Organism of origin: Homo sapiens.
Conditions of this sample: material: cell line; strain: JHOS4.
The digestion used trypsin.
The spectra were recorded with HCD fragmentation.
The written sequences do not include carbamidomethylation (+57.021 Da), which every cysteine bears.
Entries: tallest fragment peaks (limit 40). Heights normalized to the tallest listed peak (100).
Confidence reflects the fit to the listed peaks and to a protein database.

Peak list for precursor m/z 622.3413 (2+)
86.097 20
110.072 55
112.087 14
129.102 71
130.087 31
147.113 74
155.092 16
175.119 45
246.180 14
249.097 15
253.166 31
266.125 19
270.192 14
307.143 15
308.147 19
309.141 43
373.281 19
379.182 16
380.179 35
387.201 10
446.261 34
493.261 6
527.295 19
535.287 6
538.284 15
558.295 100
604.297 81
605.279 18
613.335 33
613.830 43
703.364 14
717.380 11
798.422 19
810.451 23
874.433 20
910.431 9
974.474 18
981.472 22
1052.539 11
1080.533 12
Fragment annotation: y1 +K 147.113; y2 +V 246.180; y4 +EA 446.261; y6 +RD 717.380; y8 +QE 974.474; b2 +IR 270.192; b4 +QE 527.295; b6 +RD 798.422; y1-H2O 129.102; y1-NH3 130.087; b2-NH3 253.166; b7-NH3 910.431; b8-NH3 981.472; b9-NH3 1080.533; precursor-H2O²⁺ 613.335; precursor-NH3²⁺ 613.830; immonium L/I 86.097; immonium R-NH3 112.087
Proposed sequence: IRQERDEAVK
Posterior probability: 99%
Other candidates: none
Modifications: none
Chemical formula: C51H90N18O18
Calculated monoisotopic mass: 1242.6680 Da
Error: -0.0 ppm
Share of listed intensity explained: 45%
Measured neutral mass: 1242.668 Da